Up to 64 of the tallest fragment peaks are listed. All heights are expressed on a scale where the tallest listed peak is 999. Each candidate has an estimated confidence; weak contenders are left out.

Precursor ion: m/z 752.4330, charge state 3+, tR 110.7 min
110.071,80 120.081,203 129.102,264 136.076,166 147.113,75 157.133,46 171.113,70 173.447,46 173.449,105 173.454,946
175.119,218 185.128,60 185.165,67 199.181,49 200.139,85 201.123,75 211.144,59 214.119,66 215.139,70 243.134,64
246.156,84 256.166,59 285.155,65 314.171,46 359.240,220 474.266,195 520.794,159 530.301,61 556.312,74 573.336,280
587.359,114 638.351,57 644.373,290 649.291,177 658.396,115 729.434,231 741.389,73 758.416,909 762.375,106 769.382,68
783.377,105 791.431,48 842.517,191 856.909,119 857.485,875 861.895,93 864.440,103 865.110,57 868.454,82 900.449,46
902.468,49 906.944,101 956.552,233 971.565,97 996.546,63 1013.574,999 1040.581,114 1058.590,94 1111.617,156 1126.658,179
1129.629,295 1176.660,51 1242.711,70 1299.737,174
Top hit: KTMLLAAIESALGVVNAVDIAR
How sure: 0.99
Not ruled out: none
Chemical formula: C99H175N27O30S
Calculated mass: 2254.2719 Da
Precursor error: +2.3 ppm
Share of listed intensity explained: 65%
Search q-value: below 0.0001
From protein: Citrate lyase subunit beta (citE, A0AA86ANL9)
Position in protein: 122-143
Residues whose order the peaks leave open: K1-L5, V18-D19
Assigned peaks: [(157.133, "int(LA-CO)"), (171.113, "int(LG)"), (175.119, "y(1)+"), (185.128, "int(LA)"), (214.119, "int(VN)"), (215.139, "int(IE-CO)"), (243.134, "int(IE)"), (246.156, "y(2)+"), (256.166, "int(LAA)"), (285.155, "int(VNA)"), (314.171, "int(AIE)"), (359.240, "y(3)+"), (520.794, "b(10)-H2O++"), (556.312, "y(5)-NH3+"), (573.336, "y(5)+"), (587.359, "b(5)+"), (644.373, "y(6)+"), (658.396, "b(6)+"), (729.434, "b(7)+"), (741.389, "y(7)-NH3+"), (758.416, "y(7)+"), (842.517, "b(8)+"), (857.485, "y(8)+"), (956.552, "y(9)+"), (971.565, "b(9)+"), (996.546, "y(10)-NH3+"), (1013.574, "y(10)+"), (1040.581, "b(10)-H2O+"), (1058.590, "b(10)+"), (1111.617, "b(11)-H2O+"), (1126.658, "y(11)+"), (1129.629, "b(11)+"), (1242.711, "b(12)+"), (1299.737, "b(13)+")]

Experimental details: The study covers Sulfurospirillum multivorans and Sulfurospirillum cavolei NBRC 109482. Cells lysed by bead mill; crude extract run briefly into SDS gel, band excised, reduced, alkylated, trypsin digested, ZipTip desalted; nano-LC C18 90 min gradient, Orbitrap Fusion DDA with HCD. Conditions of this sample: material: cells; extract: crude extract, short SDS gel cleanup. The protease used was trypsin. Fragmentation by HCD; spectra measured on Orbitrap Fusion.